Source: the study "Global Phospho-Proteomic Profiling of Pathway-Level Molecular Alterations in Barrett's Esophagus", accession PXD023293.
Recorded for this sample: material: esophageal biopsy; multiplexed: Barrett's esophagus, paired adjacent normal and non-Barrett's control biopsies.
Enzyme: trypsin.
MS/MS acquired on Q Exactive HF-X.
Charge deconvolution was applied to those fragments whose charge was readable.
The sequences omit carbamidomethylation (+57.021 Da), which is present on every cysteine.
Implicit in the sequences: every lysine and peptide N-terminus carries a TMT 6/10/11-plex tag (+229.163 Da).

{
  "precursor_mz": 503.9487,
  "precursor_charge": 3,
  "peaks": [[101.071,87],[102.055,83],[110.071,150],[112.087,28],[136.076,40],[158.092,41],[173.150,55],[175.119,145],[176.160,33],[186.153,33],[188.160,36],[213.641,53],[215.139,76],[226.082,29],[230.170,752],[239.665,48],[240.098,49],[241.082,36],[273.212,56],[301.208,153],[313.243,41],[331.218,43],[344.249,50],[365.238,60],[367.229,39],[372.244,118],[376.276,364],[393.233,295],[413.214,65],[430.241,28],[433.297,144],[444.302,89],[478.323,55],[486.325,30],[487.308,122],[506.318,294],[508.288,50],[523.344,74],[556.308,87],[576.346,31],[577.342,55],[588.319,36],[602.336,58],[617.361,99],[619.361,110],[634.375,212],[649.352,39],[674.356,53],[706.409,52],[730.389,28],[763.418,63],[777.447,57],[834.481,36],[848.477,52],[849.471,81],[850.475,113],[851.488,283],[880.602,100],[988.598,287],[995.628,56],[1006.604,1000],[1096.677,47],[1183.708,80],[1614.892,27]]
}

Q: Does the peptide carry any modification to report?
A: None to report.

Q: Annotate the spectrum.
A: 376.28 is y1 +K, 619.36 is y3 +NE, 393.23 is b1 +Y, 506.32 is b2 +I, 634.38 is b3 +Q, 763.42 is b4 +E, 487.31 is y2-H2O, 602.34 is y3-NH3, 730.39 is y4-NH3, 365.24 is a1, 478.32 is a2, 101.07 is imm(Q), 102.06 is imm(E), 136.08 is imm(Y), 230.17 is cleaved tag

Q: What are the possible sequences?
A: YIQEQNEK (very strong)

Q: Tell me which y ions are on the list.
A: y1 and y3.

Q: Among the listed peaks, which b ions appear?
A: b1, b2, b3 and b4.

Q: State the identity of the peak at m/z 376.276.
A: Assignment for m/z 376.276: y1, i.e. the last residue (K), charge 1+.